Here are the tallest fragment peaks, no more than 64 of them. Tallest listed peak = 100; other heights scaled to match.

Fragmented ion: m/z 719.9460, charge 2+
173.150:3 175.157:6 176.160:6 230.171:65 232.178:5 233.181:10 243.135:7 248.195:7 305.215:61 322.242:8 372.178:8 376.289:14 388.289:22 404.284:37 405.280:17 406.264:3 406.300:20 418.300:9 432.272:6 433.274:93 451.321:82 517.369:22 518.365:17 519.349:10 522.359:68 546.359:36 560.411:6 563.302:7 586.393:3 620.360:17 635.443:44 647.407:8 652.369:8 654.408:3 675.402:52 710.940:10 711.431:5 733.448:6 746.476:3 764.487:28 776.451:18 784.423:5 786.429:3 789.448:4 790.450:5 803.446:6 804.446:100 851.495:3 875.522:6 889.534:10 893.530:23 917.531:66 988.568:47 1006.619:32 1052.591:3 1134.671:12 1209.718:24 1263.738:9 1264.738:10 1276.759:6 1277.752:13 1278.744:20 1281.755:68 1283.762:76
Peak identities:
451.321 → y1 +K(+304.21)
522.359 → y2 +A
635.443 → y3 +L
764.487 → y4 +E
893.530 → y5 +E
1006.619 → y6 +L
433.274 → b1 +(+304.21)-Q
546.359 → b2 +L
675.402 → b3 +E
804.446 → b4 +E
917.531 → b5 +L
988.568 → b6 +A
746.476 → y4-H2O
875.522 → y5-H2O
786.429 → b4-H2O
405.280 → a1
518.365 → a2
647.407 → a3
776.451 → a4
889.534 → a5
710.940 → parent-H2O++
711.431 → parent-NH3++
243.135 → internal-LE
372.178 → internal-LEE
305.215 → whole tag
Likeliest peptide: (+304.21)-QLEELAK(+304.21) (0.99)
Modified residues: a TMTpro tag on the N-terminus and a TMTpro tag on K7
Calculated monoisotopic mass: 1437.8688 Da
Explained intensity: 60%
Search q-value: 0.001
From protein: Glutathione synthetase (Gss, P51855)
Residues: 14-20
Organism: Mus musculus
Stretches of unproven order: none

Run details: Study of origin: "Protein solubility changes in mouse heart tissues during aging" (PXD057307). Organism: Mus musculus. The sample: material: heart tissue; fraction: 31. The protein sample was treated with trypsin for digestion. Spectra were acquired by HCD fragmentation; the instrument was Q Exactive HF.